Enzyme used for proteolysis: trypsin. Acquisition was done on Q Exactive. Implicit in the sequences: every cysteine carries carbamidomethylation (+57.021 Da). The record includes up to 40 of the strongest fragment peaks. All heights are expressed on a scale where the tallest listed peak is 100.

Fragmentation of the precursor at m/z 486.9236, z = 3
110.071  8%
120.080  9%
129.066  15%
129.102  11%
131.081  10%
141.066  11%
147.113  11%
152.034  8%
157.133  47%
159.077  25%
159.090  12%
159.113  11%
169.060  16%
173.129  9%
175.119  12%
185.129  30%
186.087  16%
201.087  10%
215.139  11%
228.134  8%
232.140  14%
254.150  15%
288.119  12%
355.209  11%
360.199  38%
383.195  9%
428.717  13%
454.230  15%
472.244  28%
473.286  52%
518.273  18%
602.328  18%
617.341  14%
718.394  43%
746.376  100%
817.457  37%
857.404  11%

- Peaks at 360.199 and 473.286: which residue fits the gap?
  The gap equals 113.087 and corresponds to leucine or isoleucine (L/I), which has a residue mass of 113.084.

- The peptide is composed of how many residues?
  It contains 14 residues.

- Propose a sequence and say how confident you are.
    LASAELQGSELQGR, probability 0.99

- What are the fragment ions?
  175.119 is y1+ +R | 232.140 is y2+ +G | 360.199 is y3+ +Q | 473.286 is y4+ +L | 602.328 is y5+ +E | 746.376 is y7+ +GS | 185.129 is b2+ +LA | 472.244 is b5+ +SAE | 857.404 is y8-NH3+ | 428.717 is y8-H2O++ | 254.150 is b3-H2O+ | 454.230 is b5-H2O+ | 157.133 is a2+ | 131.081 is internal AS-CO | 141.066 is internal AS-H2O | 159.077 is internal AS | 201.087 is internal AE | 288.119 is internal SAE
Further peaks fit a co-eluting peptide: GQGTLSVVTVYHAK, 3+, precursor 487.27. Ions: 147.113 is y1+ | 186.087 is b2+ | 355.209 is y3+ | 518.273 is y4+ | 617.341 is y5+ | 817.457 is y7+